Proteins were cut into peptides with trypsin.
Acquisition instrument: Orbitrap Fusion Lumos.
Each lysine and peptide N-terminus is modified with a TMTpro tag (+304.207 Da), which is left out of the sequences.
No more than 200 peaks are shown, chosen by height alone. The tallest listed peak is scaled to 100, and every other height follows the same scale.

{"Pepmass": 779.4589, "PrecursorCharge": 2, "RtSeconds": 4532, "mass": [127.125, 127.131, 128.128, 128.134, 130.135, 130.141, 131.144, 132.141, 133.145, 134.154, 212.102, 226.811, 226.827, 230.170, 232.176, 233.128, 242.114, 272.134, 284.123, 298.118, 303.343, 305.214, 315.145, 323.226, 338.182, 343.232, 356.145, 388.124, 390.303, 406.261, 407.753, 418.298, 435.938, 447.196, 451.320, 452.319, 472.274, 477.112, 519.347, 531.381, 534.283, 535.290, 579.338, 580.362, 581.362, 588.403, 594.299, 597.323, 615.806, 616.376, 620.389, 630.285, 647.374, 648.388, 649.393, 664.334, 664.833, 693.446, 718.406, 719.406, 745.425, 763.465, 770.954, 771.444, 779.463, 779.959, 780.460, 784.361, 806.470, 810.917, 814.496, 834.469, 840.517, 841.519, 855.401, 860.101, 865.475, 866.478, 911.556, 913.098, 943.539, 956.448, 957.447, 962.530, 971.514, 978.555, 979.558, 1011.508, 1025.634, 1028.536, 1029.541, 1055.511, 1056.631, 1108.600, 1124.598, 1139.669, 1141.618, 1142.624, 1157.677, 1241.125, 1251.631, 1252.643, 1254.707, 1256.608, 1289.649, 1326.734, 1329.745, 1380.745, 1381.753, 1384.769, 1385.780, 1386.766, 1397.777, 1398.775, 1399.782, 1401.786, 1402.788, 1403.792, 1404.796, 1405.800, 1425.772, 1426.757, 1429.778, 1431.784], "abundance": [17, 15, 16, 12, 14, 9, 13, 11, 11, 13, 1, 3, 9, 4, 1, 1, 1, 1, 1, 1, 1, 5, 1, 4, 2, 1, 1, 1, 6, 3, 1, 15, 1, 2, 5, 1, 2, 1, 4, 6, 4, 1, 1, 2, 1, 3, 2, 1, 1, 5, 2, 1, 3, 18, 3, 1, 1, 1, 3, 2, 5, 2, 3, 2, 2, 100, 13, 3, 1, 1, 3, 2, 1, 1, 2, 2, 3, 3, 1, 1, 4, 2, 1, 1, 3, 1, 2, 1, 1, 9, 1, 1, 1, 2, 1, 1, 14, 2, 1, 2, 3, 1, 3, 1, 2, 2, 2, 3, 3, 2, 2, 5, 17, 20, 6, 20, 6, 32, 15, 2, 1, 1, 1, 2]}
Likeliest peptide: NDLAFLEK
How sure: 90%
Mods: only the fixed ones
Theoretical neutral mass: 1556.9059 Da
Precursor mass error: -1.7 ppm
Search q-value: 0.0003
Observed mass: 1556.903 Da
Stretches of unproven order: none
Explained peaks:
* 127.125 = reporter ion
* 128.128 = reporter ion
* 127.131 = reporter ion
* 130.135 = reporter ion
* 131.144 = reporter ion
* 134.154 = reporter ion
* 128.134 = reporter ion
* 133.145 = reporter ion
* 132.141 = reporter ion
* 130.141 = reporter ion
* 451.320 = y1
* 305.214 = whole tag
* 534.283 = b2
* 718.406 = b4
* 647.374 = b3
* 865.475 = b5
* 866.478 = b5 iso1
* 770.954 = parent-NH3^2+
* 779.463 = parent^2+
* 719.406 = b4 iso1
* 580.362 = y2
* 978.555 = b6
* 535.290 = b2 iso1
* 1139.669 = y7
* 693.446 = y3
* 840.517 = y4
* 581.362 = y2 iso1
* 911.556 = y5
* 452.319 = y1 iso1